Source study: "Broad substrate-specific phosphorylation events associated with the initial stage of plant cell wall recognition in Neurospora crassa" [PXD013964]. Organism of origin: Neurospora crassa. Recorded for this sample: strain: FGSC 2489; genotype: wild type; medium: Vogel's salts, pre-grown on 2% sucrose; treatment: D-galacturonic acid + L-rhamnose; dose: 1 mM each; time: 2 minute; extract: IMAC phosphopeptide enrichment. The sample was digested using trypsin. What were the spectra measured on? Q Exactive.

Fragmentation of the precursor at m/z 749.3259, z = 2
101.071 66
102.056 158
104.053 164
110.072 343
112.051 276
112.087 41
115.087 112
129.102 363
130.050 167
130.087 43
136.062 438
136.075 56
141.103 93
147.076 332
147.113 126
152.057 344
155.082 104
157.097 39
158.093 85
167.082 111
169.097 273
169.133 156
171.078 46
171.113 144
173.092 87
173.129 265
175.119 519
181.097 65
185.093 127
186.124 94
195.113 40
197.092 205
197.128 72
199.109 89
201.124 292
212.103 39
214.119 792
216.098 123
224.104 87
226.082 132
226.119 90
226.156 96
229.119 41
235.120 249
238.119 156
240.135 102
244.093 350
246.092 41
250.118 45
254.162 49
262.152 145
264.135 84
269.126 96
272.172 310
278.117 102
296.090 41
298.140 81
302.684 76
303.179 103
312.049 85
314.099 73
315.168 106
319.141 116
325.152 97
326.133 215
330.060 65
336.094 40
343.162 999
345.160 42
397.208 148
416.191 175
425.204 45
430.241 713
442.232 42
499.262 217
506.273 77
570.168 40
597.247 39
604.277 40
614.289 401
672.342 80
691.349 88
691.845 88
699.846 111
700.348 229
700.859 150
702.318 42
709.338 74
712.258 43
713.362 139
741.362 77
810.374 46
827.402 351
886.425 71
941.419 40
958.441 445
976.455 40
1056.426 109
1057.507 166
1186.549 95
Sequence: VNEVMNVDS[Phospho]PASR
Match confidence: confident
Mods: phosphorylation on S9; Precursor error: +2.8 ppm; Cleavages seen: 8 of 12; Source protein: pH-response transcription factor pacC/RIM101 (NCU06907, V5IKT3); Measured neutral mass: 1496.637 Da; Order taken from the database: V1-N2, M5-V7, P10-A11
What each peak is: 102.06 = E immonium, 104.05 = M immonium, 112.09 = R-NH3 immonium, 141.10 = internal PA-CO, 158.09 = y(1)-NH3, 169.10 = internal PA, 175.12 = y(1), 186.12 = a(2), 197.09 = b(2)-NH3, 201.12 = internal EV-CO, 214.12 = b(2), 216.10 = internal NE-CO, 226.08 = internal NE-H2O, 229.12 = internal EV, 244.09 = internal NE, 246.09 = internal MN, 262.15 = y(2), 315.17 = a(3), 325.15 = b(3)-H2O, 326.13 = b(3)-NH3, 336.09 = internal S[Phospho]PA, 343.16 = b(3), 345.16 = internal VMN, 425.20 = b(4)-NH3, 430.24 = y(4), 442.23 = b(4), 499.26 = y(5)-H3PO4, 597.25 = y(5), 614.29 = y(6)-H3PO4, 712.26 = y(6), 713.36 = y(7)-H3PO4, 827.40 = y(8)-H3PO4, 958.44 = y(9)-H3PO4, 1056.43 = y(9), 1057.51 = y(10)-H3PO4, 1186.55 = y(11)-H3PO4